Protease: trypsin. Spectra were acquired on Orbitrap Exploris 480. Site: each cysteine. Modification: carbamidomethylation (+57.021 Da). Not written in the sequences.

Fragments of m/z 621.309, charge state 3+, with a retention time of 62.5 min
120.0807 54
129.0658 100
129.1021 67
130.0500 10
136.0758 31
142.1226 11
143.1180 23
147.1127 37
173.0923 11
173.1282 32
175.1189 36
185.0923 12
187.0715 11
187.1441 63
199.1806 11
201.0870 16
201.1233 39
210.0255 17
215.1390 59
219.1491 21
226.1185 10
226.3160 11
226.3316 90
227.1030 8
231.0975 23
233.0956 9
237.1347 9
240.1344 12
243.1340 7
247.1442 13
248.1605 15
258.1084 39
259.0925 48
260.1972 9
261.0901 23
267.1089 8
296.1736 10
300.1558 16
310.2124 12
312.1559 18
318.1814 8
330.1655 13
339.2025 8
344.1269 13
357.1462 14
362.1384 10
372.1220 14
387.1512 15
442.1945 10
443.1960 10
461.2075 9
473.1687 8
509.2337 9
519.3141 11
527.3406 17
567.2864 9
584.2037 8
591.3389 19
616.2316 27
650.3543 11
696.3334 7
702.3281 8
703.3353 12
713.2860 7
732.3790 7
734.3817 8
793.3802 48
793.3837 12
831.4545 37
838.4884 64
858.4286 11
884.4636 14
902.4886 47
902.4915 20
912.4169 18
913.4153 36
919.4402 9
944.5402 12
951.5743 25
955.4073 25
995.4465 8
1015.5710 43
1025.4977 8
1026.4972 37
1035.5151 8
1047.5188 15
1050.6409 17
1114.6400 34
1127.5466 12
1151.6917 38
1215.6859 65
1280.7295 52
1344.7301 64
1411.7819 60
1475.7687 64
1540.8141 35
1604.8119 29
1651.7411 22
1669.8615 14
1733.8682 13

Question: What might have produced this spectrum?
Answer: GAEEMETVIPVDIM(ox)RR
Conf.: 99%
Other possibilities: none

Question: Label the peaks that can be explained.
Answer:
175.1189  y1
591.3389  y4
296.1736  y4(2+)
902.4886  y7
1015.5710  y8
1114.6400  y9
1215.6859  y10
1344.7301  y11
1475.7687  y12
1604.8119  y13
1733.8682  y14
129.0658  b2
258.1084  b3
387.1512  b4
527.3406  y4-64
838.4884  y7-64
951.5743  y8-64
1050.6409  y9-64
1151.6917  y10-64
1280.7295  y11-64
1540.8141  y13-64
1669.8615  y14-64
858.4286  y14-18(2+)
310.2124  internal VIP
312.1559  internal PVD
330.1655  internal ETV
344.1269  internal MET-18
362.1384  internal MET
461.2075  internal METV